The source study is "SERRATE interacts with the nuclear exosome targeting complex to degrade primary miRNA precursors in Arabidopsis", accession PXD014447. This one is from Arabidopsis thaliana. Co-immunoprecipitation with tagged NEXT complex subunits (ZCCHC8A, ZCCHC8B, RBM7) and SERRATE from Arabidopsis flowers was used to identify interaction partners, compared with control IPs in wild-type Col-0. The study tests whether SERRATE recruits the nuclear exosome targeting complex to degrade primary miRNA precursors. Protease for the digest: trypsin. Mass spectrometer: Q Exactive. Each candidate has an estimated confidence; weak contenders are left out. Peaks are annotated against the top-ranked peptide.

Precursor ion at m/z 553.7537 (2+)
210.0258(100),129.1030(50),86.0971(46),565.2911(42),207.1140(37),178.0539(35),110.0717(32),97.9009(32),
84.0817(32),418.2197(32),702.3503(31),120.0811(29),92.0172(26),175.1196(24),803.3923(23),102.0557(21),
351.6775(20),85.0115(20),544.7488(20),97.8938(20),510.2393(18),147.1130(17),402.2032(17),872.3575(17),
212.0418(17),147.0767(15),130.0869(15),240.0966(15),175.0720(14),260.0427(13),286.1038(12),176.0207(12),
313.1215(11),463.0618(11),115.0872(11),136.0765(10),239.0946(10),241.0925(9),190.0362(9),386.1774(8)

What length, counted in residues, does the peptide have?
It has 9 residues.

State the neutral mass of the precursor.
Neutral mass: 1105.493 Da; formula: (m/z − 1.00728) × 2.

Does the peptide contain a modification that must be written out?
Modifications to report: none.

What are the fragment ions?
175.1196 [y1]; 418.2197 [y3]; 565.2911 [y4]; 702.3503 [y5]; 351.6775 [y5 2+]; 803.3923 [y6]; 402.2032 [y6 2+]; 510.2393 [y8 2+]; 175.0720 [b2]; 286.1038 [b3-H2O]; 147.0767 [a2]; 544.7488 [p-H2O 2+]; 102.0557 [imm(E)]; 110.0717 [imm(H)]; 120.0811 [imm(F)]

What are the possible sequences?
SSETHFGWR, probability 99%

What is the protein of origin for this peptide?
Probable pectate lyase 1 (At1g04680, Q940Q1), residues 215 to 223.

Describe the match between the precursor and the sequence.
Against the calculated m/z of 553.7543, the error is -1.1 ppm.

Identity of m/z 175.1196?
m/z 175.1196 = y1; the last residue (R), charge 1+.